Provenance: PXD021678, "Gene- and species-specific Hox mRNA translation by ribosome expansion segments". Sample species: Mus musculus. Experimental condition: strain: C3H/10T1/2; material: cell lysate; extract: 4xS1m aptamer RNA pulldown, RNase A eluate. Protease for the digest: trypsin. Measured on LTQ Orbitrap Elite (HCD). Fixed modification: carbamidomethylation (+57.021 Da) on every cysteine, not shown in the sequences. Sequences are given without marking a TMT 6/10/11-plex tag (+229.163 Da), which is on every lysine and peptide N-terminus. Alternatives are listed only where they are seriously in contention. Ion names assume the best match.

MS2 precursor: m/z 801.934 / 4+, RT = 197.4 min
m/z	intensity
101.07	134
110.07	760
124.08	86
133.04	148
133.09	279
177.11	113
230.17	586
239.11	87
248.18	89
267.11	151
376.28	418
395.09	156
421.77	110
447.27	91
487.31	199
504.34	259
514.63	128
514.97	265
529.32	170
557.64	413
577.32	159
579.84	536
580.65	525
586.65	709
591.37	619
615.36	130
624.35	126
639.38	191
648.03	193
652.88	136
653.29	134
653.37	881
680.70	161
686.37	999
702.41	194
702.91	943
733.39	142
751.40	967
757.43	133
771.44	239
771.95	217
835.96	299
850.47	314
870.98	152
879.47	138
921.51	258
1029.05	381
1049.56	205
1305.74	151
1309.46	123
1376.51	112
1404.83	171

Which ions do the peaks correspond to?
{"376.28": "y1 +K", "504.34": "y2 +Q", "591.37": "y3 +S", "751.40": "y4 +C", "850.47": "y5 +V", "921.51": "y6 +A", "1049.56": "y7 +Q", "529.32": "b5 2+", "579.84": "b6 2+ +T", "1305.74": "b7 +F", "653.37": "b7 2+", "1404.83": "b8 +V", "702.91": "b8 2+", "771.44": "b9 2+ +H", "514.63": "b9 3+", "835.96": "b10 2+ +E", "557.64": "b10 3+", "879.47": "b11 2+ +S", "586.65": "b11 3+", "624.35": "b12 3+ +L", "648.03": "b13 3+ +A", "1029.05": "b14 2+ +D", "686.37": "b14 3+", "487.31": "y2-NH3", "733.39": "y4-H2O", "239.11": "int. HE-CO", "267.11": "int. HE", "101.07": "imm Q", "110.07": "imm H", "133.04": "imm C(cam)", "230.17": "intact tag"}

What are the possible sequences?
CKPVNTFVHESLADVQAVCSQK - 99%

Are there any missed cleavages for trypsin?
None were missed.

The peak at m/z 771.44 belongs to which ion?
m/z 771.44: b9 2+, the first 9 residues (CKPVNTFVH), charge 2+.

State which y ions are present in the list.
y1, y2, y3, y4, y5, y6 and y7.